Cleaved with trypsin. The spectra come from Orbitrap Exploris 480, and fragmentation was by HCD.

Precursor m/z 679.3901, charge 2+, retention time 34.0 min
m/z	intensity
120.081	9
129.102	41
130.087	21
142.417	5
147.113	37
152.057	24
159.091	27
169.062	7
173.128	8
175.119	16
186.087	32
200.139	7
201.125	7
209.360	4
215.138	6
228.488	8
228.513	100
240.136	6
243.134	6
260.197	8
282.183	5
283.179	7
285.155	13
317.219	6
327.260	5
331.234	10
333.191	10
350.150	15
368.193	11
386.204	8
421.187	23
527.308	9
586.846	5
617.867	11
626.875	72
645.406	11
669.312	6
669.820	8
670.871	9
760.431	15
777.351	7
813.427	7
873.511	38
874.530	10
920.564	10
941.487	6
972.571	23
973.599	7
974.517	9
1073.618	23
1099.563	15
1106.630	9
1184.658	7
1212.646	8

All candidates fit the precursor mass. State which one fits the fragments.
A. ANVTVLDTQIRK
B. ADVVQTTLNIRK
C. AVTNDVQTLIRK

Choice A, ANVTVLDTQIRK. Totals of matched b and y ions: 10 for A, 1 for B and 3 for C.

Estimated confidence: firm, 98%
Fragment matches: 147.113: y1 | 645.406: y5 | 760.431: y6 | 873.511: y7 | 972.571: y8 | 1073.618: y9 | 586.846: y10^2 | 186.087: b2 | 285.155: b3 | 386.204: b4 | 129.102: y1-18 | 130.087: y1-17 | 169.062: b2-17 | 368.193: b4-18 | 670.871: precursor-17^2